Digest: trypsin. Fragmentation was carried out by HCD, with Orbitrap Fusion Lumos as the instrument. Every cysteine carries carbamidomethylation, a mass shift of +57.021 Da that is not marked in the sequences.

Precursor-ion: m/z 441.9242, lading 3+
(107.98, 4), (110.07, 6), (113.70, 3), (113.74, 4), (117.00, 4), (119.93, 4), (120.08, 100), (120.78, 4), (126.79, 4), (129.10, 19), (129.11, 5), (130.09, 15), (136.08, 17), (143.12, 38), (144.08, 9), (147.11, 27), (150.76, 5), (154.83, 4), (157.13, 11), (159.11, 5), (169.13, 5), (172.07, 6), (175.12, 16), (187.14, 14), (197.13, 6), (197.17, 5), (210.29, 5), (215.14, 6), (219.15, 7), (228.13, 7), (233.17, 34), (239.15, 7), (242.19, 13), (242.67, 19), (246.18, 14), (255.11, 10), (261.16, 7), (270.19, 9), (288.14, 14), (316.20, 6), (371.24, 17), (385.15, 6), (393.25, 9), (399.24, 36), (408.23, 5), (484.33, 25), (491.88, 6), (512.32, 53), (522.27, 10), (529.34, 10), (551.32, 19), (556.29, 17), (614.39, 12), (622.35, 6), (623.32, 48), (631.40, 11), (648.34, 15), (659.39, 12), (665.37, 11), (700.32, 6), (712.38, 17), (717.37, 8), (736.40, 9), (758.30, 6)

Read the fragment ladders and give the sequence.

The precursor appears at m/z 441.9242 with charge 3+; its neutral mass is 1322.751 Da.

y series (read from the C-terminus; start 19.018, water plus a proton):
y1 147.11: +128.09 = K
y2 246.18: +99.07 = V
y3 393.25: +147.07 = F
y5 551.32: +158.07 = a mass that would fit A + S, or G + T
y6 665.37: +114.05 = N
MH+ - last y ion: 658.39 = an unresolved gap

b series from the N-terminal end, starting value H+ (1.007):
b2 270.19: +269.18 = a mass that would fit L/I + R
b3 399.24: +129.05 = tentatively E
b4 512.32: +113.08 = L/I
b5 659.39: +147.07 = F

Reading, N- to C-terminus: <269.18><129.05>LFN<158.07>FVK (unresolved stretches are given as masses). L stands for leucine or isoleucine, which have the same mass.

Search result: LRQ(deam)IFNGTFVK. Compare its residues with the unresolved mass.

The gap of 269.18 is LR, calculated 269.185.
The gap of 129.05 is Q(deam), calculated 129.043.
The gap of 158.07 is GT, calculated 158.069.
Total: 1322.735 Da calculated, 1322.751 Da from the precursor.

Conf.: secure
Assigned peaks: imm. F at 120.08, y1-H2O at 129.10, y1-NH3 at 130.09, y1 at 147.11, y3++ at 197.13, y2 at 246.18, b2 at 270.19, a3 at 371.24, y3 at 393.25, b3 at 399.24, a4 at 484.33, b4 at 512.32, y5 at 551.32, a5 at 631.40, y6-NH3 at 648.34, b5 at 659.39, y6 at 665.37